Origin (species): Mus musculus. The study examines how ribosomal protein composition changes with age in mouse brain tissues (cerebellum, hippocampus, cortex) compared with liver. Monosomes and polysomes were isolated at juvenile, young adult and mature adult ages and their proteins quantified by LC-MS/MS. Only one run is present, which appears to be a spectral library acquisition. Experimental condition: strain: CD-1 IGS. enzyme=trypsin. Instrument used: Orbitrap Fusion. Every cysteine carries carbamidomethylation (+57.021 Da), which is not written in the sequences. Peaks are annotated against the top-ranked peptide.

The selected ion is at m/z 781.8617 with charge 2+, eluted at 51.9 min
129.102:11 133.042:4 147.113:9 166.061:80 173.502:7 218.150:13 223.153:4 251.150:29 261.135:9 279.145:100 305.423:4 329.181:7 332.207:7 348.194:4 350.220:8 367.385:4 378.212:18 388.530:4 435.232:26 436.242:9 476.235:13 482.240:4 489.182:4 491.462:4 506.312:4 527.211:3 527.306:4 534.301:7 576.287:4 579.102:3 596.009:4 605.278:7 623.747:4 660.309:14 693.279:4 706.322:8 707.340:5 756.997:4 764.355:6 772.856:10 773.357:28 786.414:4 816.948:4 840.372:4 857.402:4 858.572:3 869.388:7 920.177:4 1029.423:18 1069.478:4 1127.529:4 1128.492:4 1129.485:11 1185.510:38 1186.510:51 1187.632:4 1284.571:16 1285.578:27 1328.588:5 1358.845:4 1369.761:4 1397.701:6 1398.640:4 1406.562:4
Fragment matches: y1+ 147.113, y2+ 218.150, y4+ 476.235, y5+ 605.278, y6+ 706.322, y7+ 869.388, y8+ 1029.423, y9+ 1128.492, y10+ 1185.510, y11+ 1284.571, b1+ 166.061, b2+ 279.145, b3+ 378.212, b4+ 435.232, b5+ 534.301, b7+ 857.402, y1-H2O+ 129.102, y3-H2O+ 329.181, b2-H2O+ 261.135, b9-H2O+ 1069.478, a2+ 251.150, a3+ 350.220, a5+ 506.312, precursor-H2O++ 772.856, precursor-NH3++ 773.357, internal TEEE 489.182, imm C(cam) 133.042, y10+ M+1 1186.510
Proposed peptide: (fo)-HLVGVCYTEEEAK, fairly high
Elemental formula: C67H103N17O24S; Monoisotopic mass: 1561.7083 Da; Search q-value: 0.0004; From protein: Cytochrome c1, heme protein, mitochondrial (Cyc1, Q9D0M3); Protein positions: 134-146; Protein's organism: Mus musculus; Order not shown by the fragments: none